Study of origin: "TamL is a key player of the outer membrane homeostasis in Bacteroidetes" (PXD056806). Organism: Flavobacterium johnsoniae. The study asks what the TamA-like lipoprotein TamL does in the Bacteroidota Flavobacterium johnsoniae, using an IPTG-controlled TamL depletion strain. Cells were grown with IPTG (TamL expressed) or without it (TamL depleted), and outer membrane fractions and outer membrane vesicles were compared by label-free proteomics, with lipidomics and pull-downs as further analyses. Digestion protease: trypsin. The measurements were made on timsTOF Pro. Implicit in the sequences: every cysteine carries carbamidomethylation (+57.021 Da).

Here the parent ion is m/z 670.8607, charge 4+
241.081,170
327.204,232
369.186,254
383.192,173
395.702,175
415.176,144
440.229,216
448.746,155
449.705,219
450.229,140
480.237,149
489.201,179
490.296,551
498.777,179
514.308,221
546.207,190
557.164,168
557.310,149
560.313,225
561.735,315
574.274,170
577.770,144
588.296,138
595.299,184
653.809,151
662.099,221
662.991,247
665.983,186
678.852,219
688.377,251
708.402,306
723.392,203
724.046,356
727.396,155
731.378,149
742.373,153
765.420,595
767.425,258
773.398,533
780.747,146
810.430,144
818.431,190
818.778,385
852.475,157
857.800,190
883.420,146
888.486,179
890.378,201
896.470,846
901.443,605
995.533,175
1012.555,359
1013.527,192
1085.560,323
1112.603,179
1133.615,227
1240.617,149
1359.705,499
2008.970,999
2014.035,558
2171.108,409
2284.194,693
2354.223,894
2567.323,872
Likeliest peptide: INVALSESTSKLDEVVVMGFASQKK (confidence 0.90)
Mods: none
Chemical formula: C117H198N30O39S
Monoisotopic mass: 2679.4153 Da
Precursor mass error: -0.6 ppm
Cleavages seen: 11 of 24
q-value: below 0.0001
Source protein: SusC-like TonB-dependent receptor (Fjoh_4814, A5FAF5)
Position in protein: 89-113
Taxon: Flavobacterium johnsoniae
Precursor neutral mass: 2679.414 Da
Stretches of unproven order: A4-L5, S6-E7, S8-S10, K11-V16, F20-A21, S22-K25
Marked peaks:
m/z 490.296: y4
m/z 708.402: y6 +FA
m/z 765.420: y7 +G
m/z 896.470: y8 +M
m/z 448.746: y8²⁺
m/z 995.533: y9 +V
m/z 560.313: y15³⁺
m/z 1085.560: y20²⁺
m/z 724.046: y20³⁺
m/z 2354.223: y22 +AL
m/z 818.431: y23³⁺ +V
m/z 2567.323: y24 +N
m/z 327.204: b3 +INV
m/z 727.396: b7
m/z 440.229: y8-NH3²⁺
m/z 1112.603: b11-H2O